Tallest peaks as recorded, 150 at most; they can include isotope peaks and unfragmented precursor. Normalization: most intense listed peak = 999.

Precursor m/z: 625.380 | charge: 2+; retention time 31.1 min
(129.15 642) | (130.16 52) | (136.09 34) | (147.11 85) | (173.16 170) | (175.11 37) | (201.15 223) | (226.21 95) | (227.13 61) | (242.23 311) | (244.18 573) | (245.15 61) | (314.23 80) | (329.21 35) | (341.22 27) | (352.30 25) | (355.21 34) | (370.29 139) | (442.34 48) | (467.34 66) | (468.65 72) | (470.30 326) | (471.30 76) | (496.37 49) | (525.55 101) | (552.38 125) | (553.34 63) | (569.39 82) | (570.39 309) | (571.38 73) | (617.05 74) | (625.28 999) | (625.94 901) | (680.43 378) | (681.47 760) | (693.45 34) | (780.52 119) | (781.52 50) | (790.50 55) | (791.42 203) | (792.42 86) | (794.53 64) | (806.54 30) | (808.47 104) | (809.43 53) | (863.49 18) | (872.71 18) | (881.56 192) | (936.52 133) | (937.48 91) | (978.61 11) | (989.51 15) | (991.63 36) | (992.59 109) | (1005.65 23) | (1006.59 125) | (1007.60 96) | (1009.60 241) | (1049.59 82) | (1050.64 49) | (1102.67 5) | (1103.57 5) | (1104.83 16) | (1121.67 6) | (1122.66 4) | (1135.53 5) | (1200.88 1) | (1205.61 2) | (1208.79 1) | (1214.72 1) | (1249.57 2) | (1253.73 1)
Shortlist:
- SLLKQPIPEPK (99%)
Explained intensity: 49%; Cleavages seen: 7 of 10; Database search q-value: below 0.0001; Protein: Midasin (MDN1, Q9NU22); Residues: 1021-1031; Residues the ladder does not order: S1-L2, P6-I7, P8-E9
Ion assignments: y1-H2O 129.15 | y1 147.11 | a2 173.16 | b2 201.15 | y2-H2O 226.21 | y2 244.18 | b3 314.23 | y3-H2O 355.21 | b4 442.34 | y4 470.30 | y4 13C 471.30 | y9++ 525.55 | b5-H2O 552.38 | b5 570.39 | b5 13C 571.38 | y6 680.43 | b7 780.52 | b7 13C 781.52 | y7-H2O 790.50 | y7-NH3 791.42 | y7-NH3 13C 792.42 | y7 808.47 | y7 13C 809.43 | y8 936.52 | y8 13C 937.48 | b9 1006.59 | b9 13C 1007.60 | y9 1049.59 | y9 13C 1050.64

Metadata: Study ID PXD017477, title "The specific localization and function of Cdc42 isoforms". Biological source: Homo sapiens. The sample: strain: HEK; material: cell lysate; extract: GFP-Trap immunoprecipitation, on-bead trypsin/LysC digest; time: 2 days after transfection. Digestion of the proteins employed trypsin. The instrument was Orbitrap Fusion, and the fragmentation method was HCD. Expect fragment mass errors of up to 0.5 m/z.